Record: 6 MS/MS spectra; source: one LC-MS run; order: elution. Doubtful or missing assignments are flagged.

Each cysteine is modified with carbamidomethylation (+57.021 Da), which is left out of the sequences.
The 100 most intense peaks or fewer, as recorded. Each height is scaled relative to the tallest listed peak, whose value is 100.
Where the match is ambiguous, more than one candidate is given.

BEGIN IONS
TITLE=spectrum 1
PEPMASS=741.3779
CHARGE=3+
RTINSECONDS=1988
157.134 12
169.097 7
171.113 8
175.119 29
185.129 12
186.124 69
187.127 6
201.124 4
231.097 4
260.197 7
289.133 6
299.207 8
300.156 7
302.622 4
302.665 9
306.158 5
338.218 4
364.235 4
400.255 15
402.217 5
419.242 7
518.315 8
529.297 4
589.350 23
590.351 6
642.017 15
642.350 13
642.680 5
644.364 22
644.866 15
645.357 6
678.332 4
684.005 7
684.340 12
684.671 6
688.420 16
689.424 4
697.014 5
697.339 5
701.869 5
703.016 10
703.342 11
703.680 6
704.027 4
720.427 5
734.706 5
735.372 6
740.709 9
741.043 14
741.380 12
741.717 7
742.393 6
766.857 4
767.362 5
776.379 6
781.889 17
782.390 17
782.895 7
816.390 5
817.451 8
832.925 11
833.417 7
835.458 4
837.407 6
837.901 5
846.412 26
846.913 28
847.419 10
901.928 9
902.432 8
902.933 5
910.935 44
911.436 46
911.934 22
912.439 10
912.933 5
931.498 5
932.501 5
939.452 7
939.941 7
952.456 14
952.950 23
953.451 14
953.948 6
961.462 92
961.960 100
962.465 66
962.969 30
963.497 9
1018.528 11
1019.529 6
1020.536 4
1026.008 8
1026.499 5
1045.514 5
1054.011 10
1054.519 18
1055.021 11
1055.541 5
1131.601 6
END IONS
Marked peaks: 175.119 = y(1) +R, 306.158 = y(2) +M, 419.242 = y(3) +L, 518.315 = y(4) +V, 589.350 = y(5) +A, 688.420 = y(6) +V, 817.451 = y(7) +E, 931.498 = y(8) +N, 1018.528 = y(9) +S, 1131.601 = y(10) +L, 644.364 = y(11)^2+ +R, 701.869 = y(12)^2+ +D, 781.889 = y(13)^2+ +C, 846.412 = y(14)^2+ +E, 910.935 = y(15)^2+ +E, 961.462 = y(16)^2+ +T, 684.005 = y(17)^3+ +K, 1054.011 = y(18)^2+ +G, 703.016 = y(18)^3+, 171.113 = b(2) +LG, 299.207 = b(3) +K, 400.255 = b(4) +T, 529.297 = b(5) +E, 766.857 = b(13)^2+, 816.390 = b(14)^2+ +V, 289.133 = y(2)-NH3, 402.217 = y(3)-NH3, 837.407 = y(14)-H2O^2+, 901.928 = y(15)-H2O^2+, 952.456 = y(16)-H2O^2+, 952.950 = y(16)-NH3^2+, 1045.514 = y(18)-NH3^2+, 734.706 = parent-H2O^3+, 740.709 = parent^3+, 186.124 = internal-GK, 201.124 = internal-LS, 231.097 = internal-TE, 300.156 = internal-EVA, 187.127 = internal-GK 13C, 590.351 = y(5) 13C, 644.866 = y(11)^2+ 13C, 684.340 = y(17)^3+ 13C, 684.671 = y(17)^3+ 13C2, 689.424 = y(6) 13C, 741.043 = parent^3+ 13C, 741.380 = parent^3+ 13C2, 741.717 = parent^3+ 13C3, 767.362 = b(13)^2+ 13C, 782.390 = y(13)^2+ 13C, 782.895 = y(13)^2+ 13C2, 837.901 = y(14)-H2O^2+ 13C, 846.913 = y(14)^2+ 13C, 847.419 = y(14)^2+ 13C2, 902.432 = y(15)-H2O^2+ 13C, 902.933 = y(15)-H2O^2+ 13C2, 911.436 = y(15)^2+ 13C, 911.934 = y(15)^2+ 13C2, 912.439 = y(15)^2+ 13C3, 932.501 = y(8) 13C, 953.451 = y(16)-NH3^2+ 13C, 953.948 = y(16)-NH3^2+ 13C2, 961.960 = y(16)^2+ 13C, 962.465 = y(16)^2+ 13C2, 962.969 = y(16)^2+ 13C3, 1019.529 = y(9) 13C, 1020.536 = y(9) 13C2, 1054.519 = y(18)^2+ 13C, 1055.021 = y(18)^2+ 13C2
Likeliest peptide: LGKTEECDRLSNEVAVLMR with an M+2 precursor
Assignment confidence: secure, 99%
Alternative assignments: none in contention
PTMs: only the fixed ones
Chemical formula: C91H158N28O32S2
Bonds covered: 18 of 18
Protein match: Expressed protein (EmuJ_000990300, A0A068YFT6)
Neutral mass: 2221.112 Da (M+2 peak)
Order not fixed by the main ion series: none

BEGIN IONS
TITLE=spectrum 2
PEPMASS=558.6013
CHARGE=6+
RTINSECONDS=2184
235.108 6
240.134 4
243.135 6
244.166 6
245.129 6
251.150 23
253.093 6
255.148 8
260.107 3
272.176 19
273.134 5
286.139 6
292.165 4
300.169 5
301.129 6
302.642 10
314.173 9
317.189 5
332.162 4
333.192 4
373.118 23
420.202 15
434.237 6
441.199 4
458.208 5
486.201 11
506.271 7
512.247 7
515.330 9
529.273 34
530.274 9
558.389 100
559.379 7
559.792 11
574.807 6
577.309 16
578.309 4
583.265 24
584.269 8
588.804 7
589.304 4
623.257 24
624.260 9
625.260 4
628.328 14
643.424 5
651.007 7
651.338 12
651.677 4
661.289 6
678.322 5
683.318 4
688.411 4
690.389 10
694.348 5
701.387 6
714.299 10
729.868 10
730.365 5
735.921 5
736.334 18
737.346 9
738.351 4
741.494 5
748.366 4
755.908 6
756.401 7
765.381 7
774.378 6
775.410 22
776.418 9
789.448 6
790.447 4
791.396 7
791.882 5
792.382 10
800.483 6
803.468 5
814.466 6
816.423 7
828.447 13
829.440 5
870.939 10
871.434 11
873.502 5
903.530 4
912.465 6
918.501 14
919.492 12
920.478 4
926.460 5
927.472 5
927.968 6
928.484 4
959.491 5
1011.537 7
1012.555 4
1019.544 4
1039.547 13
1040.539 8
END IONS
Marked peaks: 333.192 = y(2) +WK, 434.237 = y(3) +T, 678.322 = y(5) +ED, 791.396 = y(6) +I, 919.492 = y(7) +K, 748.366 = y(11)^2+, 791.882 = y(12)^2+ +S, 292.165 = b(2) +YK, 577.309 = b(5) +EGV, 661.289 = y(5)-NH3, 774.378 = y(6)-NH3, 578.309 = b(5) 13C, 792.382 = y(12)^2+ 13C
Likeliest peptide: YKEGVNFNIHDPNSFSFEYHKIEDTWK with an M+2 precursor
Assignment confidence: favoured, 80%
Alternative assignments: none in contention
Neutral mass: 3345.564 Da (M+2 peak)

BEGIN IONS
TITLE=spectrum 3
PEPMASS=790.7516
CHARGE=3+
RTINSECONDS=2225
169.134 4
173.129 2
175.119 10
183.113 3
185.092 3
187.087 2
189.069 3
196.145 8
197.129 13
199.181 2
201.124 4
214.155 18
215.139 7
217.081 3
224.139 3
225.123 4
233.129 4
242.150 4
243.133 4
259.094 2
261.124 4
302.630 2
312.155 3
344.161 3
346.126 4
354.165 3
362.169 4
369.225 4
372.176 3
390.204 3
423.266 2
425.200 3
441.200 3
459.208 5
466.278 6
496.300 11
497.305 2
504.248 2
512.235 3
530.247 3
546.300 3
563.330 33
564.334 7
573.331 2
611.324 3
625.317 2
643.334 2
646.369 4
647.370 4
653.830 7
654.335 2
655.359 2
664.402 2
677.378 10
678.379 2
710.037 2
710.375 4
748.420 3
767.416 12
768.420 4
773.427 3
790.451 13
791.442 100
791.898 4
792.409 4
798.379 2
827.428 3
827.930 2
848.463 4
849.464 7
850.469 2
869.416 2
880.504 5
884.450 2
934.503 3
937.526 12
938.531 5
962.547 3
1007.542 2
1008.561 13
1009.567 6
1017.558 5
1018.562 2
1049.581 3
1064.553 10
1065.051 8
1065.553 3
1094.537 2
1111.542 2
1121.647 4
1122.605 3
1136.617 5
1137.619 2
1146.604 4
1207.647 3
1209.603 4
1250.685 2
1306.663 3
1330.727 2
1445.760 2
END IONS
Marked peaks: 175.119 = y(1) +R, 496.300 = y(4) +HLA, 611.324 = y(5) +D, 767.416 = y(7) +GV, 880.504 = y(8) +I, 1017.558 = y(9) +H, 1146.604 = y(10) +E, 1330.727 = y(12) +AI, 1445.760 = y(13) +D, 827.428 = y(15)^2+ +AH, 934.503 = y(17)^2+ +TL, 1064.553 = y(19)^2+ +PY, 710.037 = y(19)^3+, 242.150 = b(2) +QI, 224.139 = b(2)-H2O, 225.123 = b(2)-NH3, 214.155 = a(2), 344.161 = internal-PYT-H2O, 362.169 = internal-PYT, 497.305 = y(4) 13C, 710.375 = y(19)^3+ 13C, 768.420 = y(7) 13C, 827.930 = y(15)^2+ 13C, 1018.562 = y(9) 13C, 1065.051 = y(19)^2+ 13C, 1065.553 = y(19)^2+ 13C2
Likeliest peptide: QIPYTLAHDAIEHIGVDHLAR with an M+1 precursor
Assignment confidence: probable, 90%
Alternative assignments: Q(deam)IPYTLAHDAIEHIGVDHLAR - outside chance, 5%
PTMs: none
Chemical formula: C106H165N31O31
Bonds covered: 12 of 20
Protein match: COP9 signalosome complex subunit 6 (EmuJ_000331200, A0A068Y0F5)
Location: 163-183
Neutral mass: 2369.233 Da (M+1 peak)
Order not fixed by the main ion series: Q1-I2, P3-Y4, T5-L6, A7-H8, A10-I11, G15-V16, H18-A20

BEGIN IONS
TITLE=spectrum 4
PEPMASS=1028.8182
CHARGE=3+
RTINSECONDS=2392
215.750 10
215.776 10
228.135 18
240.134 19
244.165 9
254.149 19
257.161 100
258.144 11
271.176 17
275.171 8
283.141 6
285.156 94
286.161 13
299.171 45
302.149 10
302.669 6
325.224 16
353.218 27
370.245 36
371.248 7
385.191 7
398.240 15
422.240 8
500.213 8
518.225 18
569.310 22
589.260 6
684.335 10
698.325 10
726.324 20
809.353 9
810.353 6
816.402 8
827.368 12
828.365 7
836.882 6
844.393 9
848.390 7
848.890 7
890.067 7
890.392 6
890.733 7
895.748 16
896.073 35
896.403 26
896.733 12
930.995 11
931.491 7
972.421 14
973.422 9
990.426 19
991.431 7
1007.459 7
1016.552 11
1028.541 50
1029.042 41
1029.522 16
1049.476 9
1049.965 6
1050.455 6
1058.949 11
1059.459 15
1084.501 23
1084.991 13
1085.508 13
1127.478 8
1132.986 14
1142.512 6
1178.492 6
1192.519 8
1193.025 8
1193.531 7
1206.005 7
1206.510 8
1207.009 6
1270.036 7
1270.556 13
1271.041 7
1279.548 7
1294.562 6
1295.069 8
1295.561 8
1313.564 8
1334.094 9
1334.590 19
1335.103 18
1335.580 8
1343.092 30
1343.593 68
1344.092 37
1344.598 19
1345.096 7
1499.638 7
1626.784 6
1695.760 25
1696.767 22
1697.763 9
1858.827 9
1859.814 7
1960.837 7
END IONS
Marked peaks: 275.171 = y(2) +QK, 422.240 = y(3) +F, 569.310 = y(4) +F, 684.335 = y(5) +D, 1084.501 = y(8) +RED, 1313.564 = y(11) +GGD, 1499.638 = y(12) +W, 1695.760 = y(14) +PV, 848.390 = y(14)^2+, 1858.827 = y(15) +Y, 1192.519 = y(20)^2+, 1294.562 = y(22)^2+ +GF, 1343.092 = y(23)^2+ +P, 285.156 = b(4), 398.240 = b(5) +L, 257.161 = y(2)-H2O, 258.144 = y(2)-NH3, 1132.986 = y(19)-H2O^2+, 1334.094 = y(23)-H2O^2+, 1334.590 = y(23)-NH3^2+, 370.245 = a(5), 228.135 = internal-GAV, 302.149 = internal-PGF, 518.225 = internal-PGFTD, 589.260 = internal-PGFTDA, 286.161 = b(4) 13C, 371.248 = a(5) 13C, 848.890 = y(14)^2+ 13C, 1085.508 = y(8) 13C, 1193.025 = y(20)^2+ 13C, 1193.531 = y(20)^2+ 13C2, 1295.069 = y(22)^2+ 13C, 1295.561 = y(22)^2+ 13C2, 1335.103 = y(23)-NH3^2+ 13C, 1343.593 = y(23)^2+ 13C, 1344.092 = y(23)^2+ 13C2, 1344.598 = y(23)^2+ 13C3, 1696.767 = y(14) 13C, 1697.763 = y(14) 13C2, 1859.814 = y(15) 13C
Likeliest peptide: GGAVLPGFTDAHTYPVWGGDREDDFFQK with an M+2 precursor
Assignment confidence: secure, 99%
Alternative assignments: none in contention
PTMs: none
Chemical formula: C141H196N36O43
Bonds covered: 13 of 27
Protein match: Probable imidazolonepropionase (EmuJ_001045500, A0A068YKP8)
Location: 82-109
Neutral mass: 3083.433 Da (M+2 peak)
Order not fixed by the main ion series: G1-V4, G7-F8, T9-T13, P15-V16, G18-D20, R21-D23, Q27-K28

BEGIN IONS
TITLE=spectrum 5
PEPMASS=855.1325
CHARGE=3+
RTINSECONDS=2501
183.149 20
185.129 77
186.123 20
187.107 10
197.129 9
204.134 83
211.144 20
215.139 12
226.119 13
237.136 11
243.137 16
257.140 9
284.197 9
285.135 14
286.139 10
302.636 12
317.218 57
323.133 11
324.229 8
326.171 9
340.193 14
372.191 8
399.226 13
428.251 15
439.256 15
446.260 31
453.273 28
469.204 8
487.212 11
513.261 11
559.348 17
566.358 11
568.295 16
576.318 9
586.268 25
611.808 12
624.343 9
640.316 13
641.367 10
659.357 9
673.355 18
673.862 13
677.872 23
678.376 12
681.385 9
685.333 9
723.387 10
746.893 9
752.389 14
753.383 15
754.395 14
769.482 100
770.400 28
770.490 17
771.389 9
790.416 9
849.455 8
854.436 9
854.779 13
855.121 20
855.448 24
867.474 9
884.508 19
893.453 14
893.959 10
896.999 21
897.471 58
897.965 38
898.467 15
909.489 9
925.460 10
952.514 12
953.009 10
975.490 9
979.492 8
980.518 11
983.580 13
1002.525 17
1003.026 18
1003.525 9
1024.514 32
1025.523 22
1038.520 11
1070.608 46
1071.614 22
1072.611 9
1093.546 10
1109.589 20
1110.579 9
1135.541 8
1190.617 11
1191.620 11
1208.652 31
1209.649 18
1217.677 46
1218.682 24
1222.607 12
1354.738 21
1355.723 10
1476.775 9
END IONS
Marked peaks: 204.134 = y(2) +GK, 317.218 = y(3) +I, 446.260 = y(4) +E, 559.348 = y(5) +L, 769.482 = y(7) +PL, 884.508 = y(8) +D, 983.580 = y(9) +V, 1070.608 = y(10) +S, 1217.677 = y(11) +F, 1354.738 = y(12) +H, 677.872 = y(12)^2+, 896.999 = y(16)^2+, 185.129 = b(2) +LA, 284.197 = b(3) +V, 399.226 = b(4) +D, 641.367 = b(6) +NK, 770.400 = b(7) +E, 1109.589 = b(10) +PIE, 1208.652 = b(11) +V, 673.355 = b(12)^2+ +H, 746.893 = b(13)^2+ +F, 790.416 = b(14)^2+ +S, 1002.525 = b(18)^2+, 186.123 = y(2)-H2O, 187.107 = y(2)-NH3, 428.251 = y(4)-H2O, 867.474 = y(8)-NH3, 952.514 = y(17)-H2O^2+, 752.389 = b(7)-H2O, 753.383 = b(7)-NH3, 183.149 = internal-PI-CO, 211.144 = internal-PI, 237.136 = internal-VH, 257.140 = internal-HF-CO, 285.135 = internal-HF, 286.139 = internal-AVD, 324.229 = internal-PLL, 326.171 = internal-DPL, 439.256 = internal-PIEV, 453.273 = internal-PLLE, 487.212 = internal-DNKE, 566.358 = internal-PLLEI, 576.318 = internal-PIEVH, 723.387 = internal-PIEVHF, 673.862 = b(12)^2+ 13C, 678.376 = y(12)^2+ 13C, 770.490 = y(7) 13C, 953.009 = y(17)-H2O^2+ 13C, 1003.026 = b(18)^2+ 13C, 1003.525 = b(18)^2+ 13C2, 1071.614 = y(10) 13C, 1072.611 = y(10) 13C2, 1209.649 = b(11) 13C, 1218.682 = y(11) 13C
Likeliest peptide: LAVDNKEPIEVHFSVDPLLEIGK with an M+1 precursor
Assignment confidence: secure, 99%
Alternative assignments: none in contention
PTMs: none
Chemical formula: C117H188N28O36
Bonds covered: 16 of 22
Protein match: Ig-like (EmuJ_000318750, A0A068Y247)
Location: 43-65
Neutral mass: 2562.376 Da (M+1 peak)
Order not fixed by the main ion series: L1-A2, N5-K6, P8-E10, P17-L18, G22-K23

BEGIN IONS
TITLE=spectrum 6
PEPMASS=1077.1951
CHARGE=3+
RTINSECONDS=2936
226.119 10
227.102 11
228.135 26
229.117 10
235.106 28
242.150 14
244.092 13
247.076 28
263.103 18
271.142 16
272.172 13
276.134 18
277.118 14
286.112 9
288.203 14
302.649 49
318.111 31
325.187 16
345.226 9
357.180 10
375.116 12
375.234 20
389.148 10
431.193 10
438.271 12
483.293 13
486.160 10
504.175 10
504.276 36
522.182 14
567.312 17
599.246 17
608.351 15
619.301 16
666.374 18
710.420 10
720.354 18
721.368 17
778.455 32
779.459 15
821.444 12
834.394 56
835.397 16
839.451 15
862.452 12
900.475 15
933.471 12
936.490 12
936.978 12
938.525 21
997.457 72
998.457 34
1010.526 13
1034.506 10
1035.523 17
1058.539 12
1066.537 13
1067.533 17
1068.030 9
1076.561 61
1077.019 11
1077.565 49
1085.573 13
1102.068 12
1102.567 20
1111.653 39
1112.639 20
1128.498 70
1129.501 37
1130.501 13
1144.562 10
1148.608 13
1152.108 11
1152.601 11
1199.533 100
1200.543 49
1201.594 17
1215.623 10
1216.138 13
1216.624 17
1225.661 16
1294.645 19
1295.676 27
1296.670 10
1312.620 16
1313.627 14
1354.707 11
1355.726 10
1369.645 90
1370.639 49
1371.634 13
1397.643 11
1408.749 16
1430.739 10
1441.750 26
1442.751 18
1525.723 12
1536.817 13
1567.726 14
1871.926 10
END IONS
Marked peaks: 608.351 = y(5), 778.455 = y(7) +AV, 1111.653 = y(10) +PHV, 1225.661 = y(11) +N, 1354.707 = y(12) +E, 1441.750 = y(13) +S, 721.368 = y(13)^2+, 821.444 = y(15)^2+ +SI, 1871.926 = y(17) +TE, 936.490 = y(17)^2+, 1066.537 = y(19)^2+ +LF, 1102.068 = y(20)^2+ +A, 1215.623 = y(23)^2+ +GAV, 235.106 = b(2) +FS, 522.182 = b(5) +DGD, 1536.817 = y(14)-H2O, 1430.739 = y(27)-H2O^2+, 389.148 = b(4)-H2O, 504.175 = b(5)-H2O, 779.459 = y(7) 13C, 1102.567 = y(20)^2+ 13C, 1442.751 = y(13) 13C
Likeliest peptide: FSDGDFEGAVALFTESISENPHVAVSFAKR with an M+2 precursor
Assignment confidence: secure, 99%
Alternative assignments: none in contention
PTMs: none
Chemical formula: C145H215N37O47
Bonds covered: 13 of 29
Protein match: Mitochondrial import receptor subunit tom34 (EmuJ_000887500, A0A068Y8X6)
Location: 121-150
Neutral mass: 3228.563 Da (M+2 peak)
Order not fixed by the main ion series: F1-S2, D3-D5, F6-E7, G8-V10, L12-F13, T14-E15, S16-I17, P21-V23, A24-V25, S26-R30

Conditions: The sample comes from Echinococcus multilocularis. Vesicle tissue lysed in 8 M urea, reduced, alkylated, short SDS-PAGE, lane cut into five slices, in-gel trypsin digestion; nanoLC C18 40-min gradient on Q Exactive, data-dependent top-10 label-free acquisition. Recorded for this sample: material: metacestode vesicle tissue; method: nanoLC C18, Q Exactive, data-dependent label-free. The peptides result from digestion with trypsin. Dissociation method: HCD.